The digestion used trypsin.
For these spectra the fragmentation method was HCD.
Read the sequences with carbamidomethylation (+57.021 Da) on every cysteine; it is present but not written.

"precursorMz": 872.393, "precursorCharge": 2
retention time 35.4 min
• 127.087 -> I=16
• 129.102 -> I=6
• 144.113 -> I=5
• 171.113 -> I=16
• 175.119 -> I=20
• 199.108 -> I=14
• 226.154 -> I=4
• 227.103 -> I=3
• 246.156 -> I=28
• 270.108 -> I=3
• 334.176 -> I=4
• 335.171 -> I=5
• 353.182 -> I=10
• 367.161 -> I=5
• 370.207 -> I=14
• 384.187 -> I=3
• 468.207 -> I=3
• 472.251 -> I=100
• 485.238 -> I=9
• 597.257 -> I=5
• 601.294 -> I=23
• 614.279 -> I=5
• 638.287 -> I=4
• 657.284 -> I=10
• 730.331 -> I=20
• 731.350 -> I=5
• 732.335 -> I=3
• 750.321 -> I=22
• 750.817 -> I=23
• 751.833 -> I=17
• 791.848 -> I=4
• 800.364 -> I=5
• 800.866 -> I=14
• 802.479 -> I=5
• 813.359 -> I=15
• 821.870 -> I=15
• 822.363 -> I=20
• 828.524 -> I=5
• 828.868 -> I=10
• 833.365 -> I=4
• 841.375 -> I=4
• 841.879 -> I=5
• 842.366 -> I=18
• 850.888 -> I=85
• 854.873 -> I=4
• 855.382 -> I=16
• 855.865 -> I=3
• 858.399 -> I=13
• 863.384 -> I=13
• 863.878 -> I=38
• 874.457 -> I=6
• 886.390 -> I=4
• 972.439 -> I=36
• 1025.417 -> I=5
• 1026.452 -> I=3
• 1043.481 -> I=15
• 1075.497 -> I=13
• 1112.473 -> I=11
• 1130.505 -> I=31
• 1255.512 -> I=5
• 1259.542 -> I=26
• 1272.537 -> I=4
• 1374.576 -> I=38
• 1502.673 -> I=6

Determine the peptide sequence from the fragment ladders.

The precursor ion (m/z 872.393, charge 2+) has a neutral mass of 1742.771 Da.

The y ions, taken from the C-terminus, build up from water plus a proton (19.018):
y1 175.119: +156.101 = R
y2 246.156: +71.037 = A
y4 472.251: +226.095 = a gap that fits E + P (order open)
y5 601.294: +129.043 = E
y6 730.331: +129.037 = E
y7 858.399: +128.068 = Q
y8 972.439: +114.040 = N
y9 1043.481: +71.042 = A
y10 1130.505: +87.024 = S
y11 1259.542: +129.037 = E
y12 1374.576: +115.034 = D
y13 1502.673: +128.097 = K
What remains between the final y ion and the whole peptide (MH+)? 241.11 = a gap, left open

Series: b; read from: N-terminus; start: a proton (1.007):
b? 370.207: +369.200 = a gap, left open
b? 485.238: +115.031 = D
b? 614.279: +129.041 = E
b? 886.390: +272.111 = a gap, left open
b? 1272.537: +386.147 = a gap, left open

These steps get as far as [241.11 Da]KDESANQEE[226.095 Da]AR, leaving the gaps open.

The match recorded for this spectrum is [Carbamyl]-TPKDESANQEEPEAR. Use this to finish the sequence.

[Carbamyl]-TP accounts for the 241.11 gap (calc. 241.106).
PE accounts for the 226.095 gap (calc. 226.095).
Calculated mass 1742.771 Da; observed 1742.771 Da.

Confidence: very strong
What each peak is: 175.119 -> y1, 199.108 -> internal EP-28, 226.154 -> internal PK, 227.103 -> internal EP, 246.156 -> y2, 353.182 -> b3-17, 370.207 -> b3, 468.207 -> b4-17, 472.251 -> y4, 485.238 -> b4, 597.257 -> b5-17, 601.294 -> y5, 614.279 -> b5, 730.331 -> y6, 751.833 -> y13(2+), 791.848 -> y14-17(2+), 800.364 -> y14(2+), 841.375 -> y7-17, 858.399 -> y7, 863.384 -> prec-18(2+), 863.878 -> prec-17(2+), 886.390 -> b8, 972.439 -> y8, 1026.452 -> y9-17, 1043.481 -> y9, 1130.505 -> y10, 1255.512 -> b11-17, 1259.542 -> y11, 1272.537 -> b11, 1374.576 -> y12, 1502.673 -> y13